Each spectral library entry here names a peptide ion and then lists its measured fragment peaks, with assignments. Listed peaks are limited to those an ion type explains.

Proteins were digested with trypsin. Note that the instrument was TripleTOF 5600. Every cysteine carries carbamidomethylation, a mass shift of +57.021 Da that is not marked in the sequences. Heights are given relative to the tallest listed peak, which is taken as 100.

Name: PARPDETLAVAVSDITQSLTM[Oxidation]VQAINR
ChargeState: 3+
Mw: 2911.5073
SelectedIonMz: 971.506
peaks:
  272.1385: 9  # y2-NH3
  289.1624: 100  # y2
  402.2440: 35  # y3
  473.2816: 60  # y4
  476.2473: 10  # b9²⁺
  561.3081: 11  # b11²⁺
  601.3470: 43  # y5
  689.3603: 8  # y12²⁺
  700.4114: 45  # y6
  783.4465: 10  # y7-CH4SO
  818.9328: 9  # b16²⁺
  847.4570: 20  # y7
  880.4618: 13  # b8
  882.9479: 17  # b17²⁺
  926.4772: 10  # b18²⁺
  948.5043: 39  # y8
  951.4783: 13  # b9
  965.5005: 11  # p-H2O³⁺
  974.5170: 13  # b19-NH3²⁺
  982.9987: 12  # b19²⁺
  1050.5559: 44  # b10
  1061.5665: 39  # y9
  1121.5751: 17  # b11
  1148.5908: 24  # y10
  1156.6128: 17  # b22²⁺
  1220.6189: 41  # b23²⁺
  1220.6610: 18  # b12
  1256.1411: 19  # b24²⁺
  1276.6626: 29  # y11
  1312.6625: 41  # b25²⁺
  1359.7316: 13  # y12-H2O
  1369.7131: 13  # b26²⁺
  1377.6940: 13  # y12
  1422.7157: 11  # b14
  1535.8019: 20  # b15
  2213.0854: 19  # b21
Probability correct: 0.99

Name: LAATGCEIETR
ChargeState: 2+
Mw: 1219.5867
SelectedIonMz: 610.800
peaks:
  157.1341: 9  # a2
  175.1199: 3  # y1
  185.1280: 13  # b2
  256.1644: 6  # b3
  276.1685: 12  # y2
  347.1028: 3  # int. GCE
  357.2169: 3  # b4
  405.2094: 11  # y3
  483.2248: 4  # y8²⁺
  518.2922: 9  # y4
  545.2557: 3  # y10-H2O²⁺
  647.3263: 9  # y5
  807.3693: 12  # y6
  816.3945: 2  # b8
  864.3833: 32  # y7
  947.4233: 2  # y8-H2O
  965.4407: 19  # y8
  1018.4688: 5  # y9-H2O
  1036.4734: 37  # y9
  1107.5188: 3  # y10
  1220.5941: 100  # p
Probability correct: 0.99